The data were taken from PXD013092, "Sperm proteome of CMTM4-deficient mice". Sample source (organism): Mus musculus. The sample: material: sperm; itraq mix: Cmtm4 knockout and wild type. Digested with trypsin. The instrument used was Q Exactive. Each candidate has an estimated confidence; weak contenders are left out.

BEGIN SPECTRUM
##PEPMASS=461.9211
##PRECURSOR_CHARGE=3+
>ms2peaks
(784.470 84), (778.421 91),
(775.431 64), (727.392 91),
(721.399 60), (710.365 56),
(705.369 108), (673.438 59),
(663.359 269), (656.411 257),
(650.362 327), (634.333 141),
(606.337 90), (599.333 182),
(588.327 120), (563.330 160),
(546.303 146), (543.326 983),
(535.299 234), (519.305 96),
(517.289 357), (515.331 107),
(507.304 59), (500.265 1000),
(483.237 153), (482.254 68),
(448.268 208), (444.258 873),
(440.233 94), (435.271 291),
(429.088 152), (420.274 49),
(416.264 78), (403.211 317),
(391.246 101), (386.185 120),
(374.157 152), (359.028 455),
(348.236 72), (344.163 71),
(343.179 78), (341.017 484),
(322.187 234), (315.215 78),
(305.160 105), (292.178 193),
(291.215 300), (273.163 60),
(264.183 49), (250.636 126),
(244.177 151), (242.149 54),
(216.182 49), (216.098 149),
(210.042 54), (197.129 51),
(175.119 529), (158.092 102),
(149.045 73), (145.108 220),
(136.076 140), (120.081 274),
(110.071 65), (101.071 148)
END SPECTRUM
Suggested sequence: (+144.10)-FVGSAGASQLFR, very strong, 99%
Modified residues: an iTRAQ 4-plex tag on the N-terminus
Calculated mass: 1382.7428 Da
Error: -1.0 ppm
Share of listed intensity explained: 38%
Bonds covered: 11 of 11
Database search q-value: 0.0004
Source protein: Mitochondrial pyruvate carrier 2 (Mpc2, Q9D023)
Protein positions: 102-113
Observed mass: 1382.741 Da
Termini: one end was not made by the enzyme
Residues the ladder does not order: none
Ion assignments: 175.119 y1 | 517.289 b4-18 | 650.362 y5 | 435.271 y3 | 120.081 F immonium | 663.359 b6 | 322.187 y2 | 535.299 b4 | 145.108 whole tag | 448.268 b3 | 292.178 b1 | 563.330 y4 | 216.098 internal GSA | 101.071 Q immonium | 546.303 y4-17 | 588.327 b5-18 | 305.160 y2-17 | 158.092 y1-17 | 391.246 b2 | 778.421 y7 | 606.337 b5 | 721.399 y6 | 507.304 a4 | 420.274 a3 | 264.183 a1